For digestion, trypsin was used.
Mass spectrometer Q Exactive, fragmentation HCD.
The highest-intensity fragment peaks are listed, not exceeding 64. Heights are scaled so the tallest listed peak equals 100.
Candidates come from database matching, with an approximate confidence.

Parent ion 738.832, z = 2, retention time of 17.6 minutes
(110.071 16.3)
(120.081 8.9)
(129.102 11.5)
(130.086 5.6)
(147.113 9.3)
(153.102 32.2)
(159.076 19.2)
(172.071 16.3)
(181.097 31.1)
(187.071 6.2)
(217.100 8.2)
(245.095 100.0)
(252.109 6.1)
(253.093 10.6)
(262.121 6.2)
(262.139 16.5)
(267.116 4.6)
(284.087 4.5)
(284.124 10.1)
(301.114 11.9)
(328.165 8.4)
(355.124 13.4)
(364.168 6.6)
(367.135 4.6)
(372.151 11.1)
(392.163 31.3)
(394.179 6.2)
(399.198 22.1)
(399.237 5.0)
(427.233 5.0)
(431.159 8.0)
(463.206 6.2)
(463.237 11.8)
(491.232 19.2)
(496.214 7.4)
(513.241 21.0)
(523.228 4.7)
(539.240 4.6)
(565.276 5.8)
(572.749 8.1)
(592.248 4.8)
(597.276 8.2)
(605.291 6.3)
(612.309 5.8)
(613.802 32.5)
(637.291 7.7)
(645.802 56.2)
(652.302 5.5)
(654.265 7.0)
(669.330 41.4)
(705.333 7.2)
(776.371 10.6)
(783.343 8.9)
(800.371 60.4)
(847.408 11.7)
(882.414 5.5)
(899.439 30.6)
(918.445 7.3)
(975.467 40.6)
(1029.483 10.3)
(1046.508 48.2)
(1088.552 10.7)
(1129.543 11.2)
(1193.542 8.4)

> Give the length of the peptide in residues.
Residue count: 13.

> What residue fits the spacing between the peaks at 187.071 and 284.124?
The interval measures 97.053 and matches proline (P), residue mass 97.053.

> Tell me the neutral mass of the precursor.
Taking the proton mass 1.00728 off the m/z and then multiplying by 2 gives 1475.649 Da.

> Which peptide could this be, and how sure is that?
DAPM(+15.99)FVMGVNHDK (99%)

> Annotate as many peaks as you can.
Imm-H at 110.07 | Imm-F at 120.08 | y1-H2O at 129.10 | y1-NH3 at 130.09 | y1 at 147.11 | a2 at 159.08 | b2 at 187.07 | internal PM(+15.99)-CO at 217.10 | internal PM(+15.99) at 245.10 | internal NH at 252.11 | internal HD at 253.09 | y2 at 262.14 | b3 at 284.12 | internal NHD at 367.14 | internal PM(+15.99)F at 392.16 | internal M(+15.99)FV at 394.18 | y3 at 399.20 | b4 at 431.16 | internal PM(+15.99)FV at 491.23 | y4-NH3 at 496.21 | y4 at 513.24 | y10-CH4SO++ at 565.28 | y10++ at 597.28 | y5 at 612.31 | y11-CH4SO++ at 613.80 | y11-NH3++ at 637.29 | y11++ at 645.80 | y6-NH3 at 652.30 | y6 at 669.33 | y7-NH3 at 783.34 | y7 at 800.37 | y8-NH3 at 882.41 | y8 at 899.44 | y9-NH3 at 1029.48 | y9 at 1046.51 | y10-CH4SO at 1129.54 | y10 at 1193.54

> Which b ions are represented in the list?
b2, b3 and b4.

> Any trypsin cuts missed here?
The peptide contains none.

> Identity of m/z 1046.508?
The m/z 1046.508 peak is y9, meaning the last 9 residues (FVMGVNHDK), charge 1+.